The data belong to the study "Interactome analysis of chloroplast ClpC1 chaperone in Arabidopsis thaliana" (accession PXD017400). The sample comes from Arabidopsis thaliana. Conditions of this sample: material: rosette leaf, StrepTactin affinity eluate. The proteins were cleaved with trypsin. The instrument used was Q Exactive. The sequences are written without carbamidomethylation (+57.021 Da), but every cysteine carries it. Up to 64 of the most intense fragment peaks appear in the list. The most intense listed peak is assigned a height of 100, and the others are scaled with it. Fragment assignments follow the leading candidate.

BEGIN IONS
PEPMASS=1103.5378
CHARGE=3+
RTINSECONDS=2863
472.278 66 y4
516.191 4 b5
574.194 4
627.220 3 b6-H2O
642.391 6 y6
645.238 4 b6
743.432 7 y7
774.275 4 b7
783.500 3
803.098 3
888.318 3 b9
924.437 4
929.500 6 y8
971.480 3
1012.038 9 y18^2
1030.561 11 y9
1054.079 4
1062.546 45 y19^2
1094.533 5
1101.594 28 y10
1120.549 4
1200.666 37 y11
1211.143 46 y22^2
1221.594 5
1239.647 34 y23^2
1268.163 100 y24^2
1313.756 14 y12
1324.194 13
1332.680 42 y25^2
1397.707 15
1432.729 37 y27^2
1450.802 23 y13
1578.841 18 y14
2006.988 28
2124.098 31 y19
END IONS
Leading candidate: AEN(deam)EAEEGGPTVTESDIQHIVATWTGIPVEK (90%)
Monoisotopic mass: 3307.5732 Da | Precursor error: +5.5 ppm | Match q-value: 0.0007 | Residues whose order the peaks leave open: A1-E4, P10-V12, E14-I17, G26-I27, P28-K31